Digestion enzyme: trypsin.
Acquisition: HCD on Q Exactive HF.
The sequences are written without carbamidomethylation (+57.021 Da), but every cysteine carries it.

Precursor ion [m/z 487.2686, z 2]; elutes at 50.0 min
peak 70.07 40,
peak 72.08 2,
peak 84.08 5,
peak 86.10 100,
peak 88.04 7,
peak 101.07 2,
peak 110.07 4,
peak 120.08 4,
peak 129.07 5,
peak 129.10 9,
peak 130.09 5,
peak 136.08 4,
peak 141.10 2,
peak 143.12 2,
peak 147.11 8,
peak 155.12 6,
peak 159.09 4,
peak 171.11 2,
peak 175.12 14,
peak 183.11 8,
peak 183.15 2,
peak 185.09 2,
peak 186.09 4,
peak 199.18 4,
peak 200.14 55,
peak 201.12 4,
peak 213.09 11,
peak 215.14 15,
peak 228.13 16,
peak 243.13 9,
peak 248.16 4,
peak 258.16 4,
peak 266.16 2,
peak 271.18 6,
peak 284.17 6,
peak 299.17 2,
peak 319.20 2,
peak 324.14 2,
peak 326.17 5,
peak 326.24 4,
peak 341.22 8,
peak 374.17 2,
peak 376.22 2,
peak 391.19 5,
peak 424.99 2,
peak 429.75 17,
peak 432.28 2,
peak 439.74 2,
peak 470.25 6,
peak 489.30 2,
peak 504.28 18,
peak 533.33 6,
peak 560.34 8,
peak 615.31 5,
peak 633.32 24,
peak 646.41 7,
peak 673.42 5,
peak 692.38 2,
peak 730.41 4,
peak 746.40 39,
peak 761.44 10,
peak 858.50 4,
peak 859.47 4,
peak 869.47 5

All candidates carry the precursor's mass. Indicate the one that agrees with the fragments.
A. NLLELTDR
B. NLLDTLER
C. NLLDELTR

NLLELTDR, choice A. Compare the matched b and y ions: 7 for A, 5 for B and 5 for C.

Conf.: firm, 99%
Assigned peaks: [(86.10, "immonium L/I"), (88.04, "immonium D"), (175.12, "y1"), (200.14, "a2"), (215.14, "internal-LT"), (228.13, "b2"), (243.13, "internal-LE"), (341.22, "b3"), (374.17, "y3-NH3"), (391.19, "y3"), (504.28, "y4"), (615.31, "y5-H2O"), (633.32, "y5"), (746.40, "y6")]
Probable second peptide in the scan: LPDITLATK/2 at m/z 486.29, with y1 147.11, y2 248.16, y3 319.20, b3 326.17, y4 432.28, y5 533.33, y6 646.41, y7 761.44